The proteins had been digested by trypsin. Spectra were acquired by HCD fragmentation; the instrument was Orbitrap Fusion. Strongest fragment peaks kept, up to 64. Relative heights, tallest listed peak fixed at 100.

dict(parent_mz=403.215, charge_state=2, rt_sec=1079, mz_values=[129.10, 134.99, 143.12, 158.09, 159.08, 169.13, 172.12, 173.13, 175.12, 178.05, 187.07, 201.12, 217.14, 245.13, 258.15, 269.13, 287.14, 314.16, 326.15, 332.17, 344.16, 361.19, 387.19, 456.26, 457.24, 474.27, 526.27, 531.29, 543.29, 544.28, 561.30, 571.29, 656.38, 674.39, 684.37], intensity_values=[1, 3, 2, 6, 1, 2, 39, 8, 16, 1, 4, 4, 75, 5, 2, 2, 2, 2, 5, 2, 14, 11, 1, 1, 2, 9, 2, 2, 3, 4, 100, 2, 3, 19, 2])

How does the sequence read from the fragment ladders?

A neutral mass of 804.415 Da follows from the precursor at m/z 403.215 with charge 2+.

Stepping through the y ions from the C-terminus, beginning from water plus a proton (19.018):
y1 175.12: +156.10 = R
y 361.19: +186.07 = a gap that could be W, or A + D, or E + G
y 474.27: +113.08 = L/I
y 561.30: +87.03 = S
y 674.39: +113.09 = L/I
What remains between the final y ion and the whole peptide (MH+)? 131.03 = M

Start at 1.007 (a proton) and follow the b series from the N-terminus:
b2 245.13: +244.12 = a gap that could be F + P, or L/I + M
b3 332.17: +87.04 = S

Combined: MLSL[gap 186.07]R. These steps give only the mass of each gap. L is written for L/I.

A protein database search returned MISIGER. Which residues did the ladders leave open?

186.07 Da is GE, whose residues add up to 186.064.
Peptide mass: 804.416 Da (calculated).

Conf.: 99%
Peak identities: [(561.30, "y5"), (217.14, "a2"), (674.39, "y6"), (175.12, "y1"), (344.16, "y3-NH3"), (361.19, "y3"), (474.27, "y4"), (173.13, "IS-CO internal"), (158.09, "y1-NH3"), (245.13, "b2"), (201.12, "IS internal"), (187.07, "GE internal"), (544.28, "y5-NH3"), (543.29, "y5-H2O"), (656.38, "y6-H2O"), (258.15, "SIG internal"), (457.24, "y4-NH3"), (314.16, "b3-H2O"), (287.14, "y2-NH3"), (332.17, "b3"), (159.08, "GE-CO internal"), (387.19, "SIGE internal"), (456.26, "y4-H2O")]